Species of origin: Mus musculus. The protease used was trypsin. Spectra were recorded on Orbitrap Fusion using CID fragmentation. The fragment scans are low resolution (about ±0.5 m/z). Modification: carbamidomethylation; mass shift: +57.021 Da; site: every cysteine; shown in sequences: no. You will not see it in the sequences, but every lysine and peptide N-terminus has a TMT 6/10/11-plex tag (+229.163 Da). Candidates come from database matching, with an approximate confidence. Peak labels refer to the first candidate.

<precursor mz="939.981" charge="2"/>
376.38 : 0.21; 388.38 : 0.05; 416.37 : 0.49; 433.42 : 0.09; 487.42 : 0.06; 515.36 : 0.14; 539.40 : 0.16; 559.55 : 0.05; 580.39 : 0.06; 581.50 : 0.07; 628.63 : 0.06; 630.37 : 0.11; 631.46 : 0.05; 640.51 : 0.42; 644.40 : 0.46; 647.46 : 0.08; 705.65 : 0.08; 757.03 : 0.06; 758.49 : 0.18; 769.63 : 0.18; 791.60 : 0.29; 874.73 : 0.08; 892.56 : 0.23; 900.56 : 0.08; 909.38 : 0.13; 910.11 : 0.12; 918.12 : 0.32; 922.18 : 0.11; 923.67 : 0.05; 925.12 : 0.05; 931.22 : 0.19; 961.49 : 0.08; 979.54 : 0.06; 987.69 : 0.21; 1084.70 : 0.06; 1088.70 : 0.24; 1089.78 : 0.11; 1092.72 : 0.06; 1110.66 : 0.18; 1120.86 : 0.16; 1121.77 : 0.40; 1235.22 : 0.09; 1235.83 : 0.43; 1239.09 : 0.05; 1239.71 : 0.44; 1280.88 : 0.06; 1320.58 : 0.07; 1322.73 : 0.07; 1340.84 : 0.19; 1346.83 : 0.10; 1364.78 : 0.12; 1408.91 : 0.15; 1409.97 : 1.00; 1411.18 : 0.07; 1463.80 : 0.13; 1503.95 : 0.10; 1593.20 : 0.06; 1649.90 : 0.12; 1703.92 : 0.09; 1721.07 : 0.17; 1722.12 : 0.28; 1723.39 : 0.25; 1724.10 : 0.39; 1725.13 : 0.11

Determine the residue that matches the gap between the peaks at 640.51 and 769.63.
The separation is 129.12, consistent with glutamate (E) at residue mass 129.04.

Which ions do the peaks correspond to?
376.38 y1
388.38 a2
416.37 b2
487.42 a3
515.36 b3
539.40 y2
640.51 y3
644.40 b4
769.63 y4
791.60 b5
892.56 b6
900.56 y5
931.22 precursor-H2O++
979.54 b7
987.69 y6
1088.70 y7
1089.78 y7 13C
1092.72 b8-H2O
1110.66 b8
1235.83 y8
1239.71 b9
1322.73 b10-H2O
1340.84 b10
1346.83 y9-H2O
1364.78 y9
1463.80 y10
1503.95 b11

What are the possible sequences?
#1 GEVEFTSMETYK, probability 0.99

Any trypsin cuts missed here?
None present.